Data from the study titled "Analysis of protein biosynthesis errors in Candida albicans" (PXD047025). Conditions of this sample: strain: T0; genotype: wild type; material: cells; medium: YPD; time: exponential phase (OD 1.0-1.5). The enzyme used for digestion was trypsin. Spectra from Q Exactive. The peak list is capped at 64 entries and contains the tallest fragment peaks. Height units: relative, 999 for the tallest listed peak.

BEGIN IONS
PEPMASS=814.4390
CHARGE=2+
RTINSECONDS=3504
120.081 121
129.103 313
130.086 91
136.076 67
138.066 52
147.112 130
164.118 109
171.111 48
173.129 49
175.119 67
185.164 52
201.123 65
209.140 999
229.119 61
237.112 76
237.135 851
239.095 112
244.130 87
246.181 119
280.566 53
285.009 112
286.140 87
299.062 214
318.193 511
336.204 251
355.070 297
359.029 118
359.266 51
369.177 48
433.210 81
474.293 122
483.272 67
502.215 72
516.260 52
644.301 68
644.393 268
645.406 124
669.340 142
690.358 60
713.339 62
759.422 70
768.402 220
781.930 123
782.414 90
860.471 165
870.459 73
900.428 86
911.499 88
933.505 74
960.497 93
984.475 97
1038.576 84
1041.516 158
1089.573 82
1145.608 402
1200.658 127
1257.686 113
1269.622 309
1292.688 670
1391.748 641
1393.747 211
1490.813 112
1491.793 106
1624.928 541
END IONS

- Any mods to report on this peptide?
  Negative.

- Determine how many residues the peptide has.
  Residues: 15.

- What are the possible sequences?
  #1 HVVFGEVTDGLDIVK (almost certain, 99%)

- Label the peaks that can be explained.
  [(120.081, "imm. F"), (129.103, "y1-H2O"), (130.086, "y1-NH3"), (147.112, "y1"), (171.111, "int(GL)"), (173.129, "int(VT-CO)"), (201.123, "int(VT)"), (209.140, "a2"), (229.119, "int(EV)"), (237.135, "b2"), (246.181, "y2"), (286.140, "int(GEV)"), (318.193, "b3-H2O"), (336.204, "b3"), (359.266, "y3"), (433.210, "int(VFGE)"), (474.293, "y4"), (483.272, "b4"), (644.393, "y6"), (669.340, "b6"), (759.422, "y7"), (768.402, "b7"), (860.471, "y8"), (984.475, "b9"), (1041.516, "b10"), (1145.608, "y11"), (1269.622, "b12"), (1292.688, "y12"), (1391.748, "y13"), (1490.813, "y14")]

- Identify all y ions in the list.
  y1, y2, y3, y4, y6, y7, y8, y11, y12, y13 and y14.

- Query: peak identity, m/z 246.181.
  For m/z 246.181, the assignment is y2: the last 2 residues (VK), charge 1+.

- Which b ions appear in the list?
  b2, b3, b4, b6, b7, b9, b10 and b12.